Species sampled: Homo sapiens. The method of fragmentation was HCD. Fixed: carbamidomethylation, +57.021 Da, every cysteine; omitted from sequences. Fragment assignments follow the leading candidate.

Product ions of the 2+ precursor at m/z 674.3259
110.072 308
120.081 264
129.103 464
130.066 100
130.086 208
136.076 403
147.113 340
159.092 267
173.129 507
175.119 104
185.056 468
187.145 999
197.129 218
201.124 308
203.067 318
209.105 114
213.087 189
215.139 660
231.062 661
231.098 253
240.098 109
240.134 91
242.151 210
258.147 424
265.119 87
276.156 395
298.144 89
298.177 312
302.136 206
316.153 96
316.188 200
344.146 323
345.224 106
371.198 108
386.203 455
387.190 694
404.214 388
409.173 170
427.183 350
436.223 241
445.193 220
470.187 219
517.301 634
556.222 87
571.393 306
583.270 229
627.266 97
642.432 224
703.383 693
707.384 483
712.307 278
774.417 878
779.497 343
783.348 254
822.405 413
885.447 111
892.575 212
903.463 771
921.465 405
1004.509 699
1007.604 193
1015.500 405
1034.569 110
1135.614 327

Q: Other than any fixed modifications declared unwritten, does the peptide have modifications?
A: None.

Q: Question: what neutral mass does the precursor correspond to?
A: With 1.00728 as the proton mass, (m/z − 1.00728) × 2 = 1346.637 Da.

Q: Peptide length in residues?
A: Its length is 11 residues.

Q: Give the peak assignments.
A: 147.11 = y1 | 276.16 = y2 | 404.21 = y3 | 517.30 = y4 | 703.38 = y5 | 774.42 = y6 | 903.46 = y7 | 1004.51 = y8 | 231.06 = b2 | 344.15 = b3 | 445.19 = b4 | 129.10 = y1-18 | 130.09 = y1-17 | 258.15 = y2-18 | 386.20 = y3-18 | 387.19 = y3-17 | 885.45 = y7-18 | 427.18 = b4-18 | 556.22 = b5-18 | 627.27 = b6-18 | 203.07 = a2 | 316.15 = a3 | 187.15 = int(LT-28) | 197.13 = int(LT-18) | 213.09 = int(TE-18) | 215.14 = int(LT) | 231.10 = int(TE) | 242.15 = int(LQ) | 302.14 = int(TEA) | 159.09 = W immonium

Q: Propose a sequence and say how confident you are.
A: {"DDLTEAWLQEK": "secure"}

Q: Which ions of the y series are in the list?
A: y1, y2, y3, y4, y5, y6, y7 and y8.

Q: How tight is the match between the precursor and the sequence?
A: The error is +1.4 ppm relative to the theoretical m/z of 674.3250.

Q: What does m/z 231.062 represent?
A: The ion b2 gives the peak at m/z 231.062; it corresponds to the first 2 residues (DD), charge 1+.

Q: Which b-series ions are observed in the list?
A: b2, b3 and b4.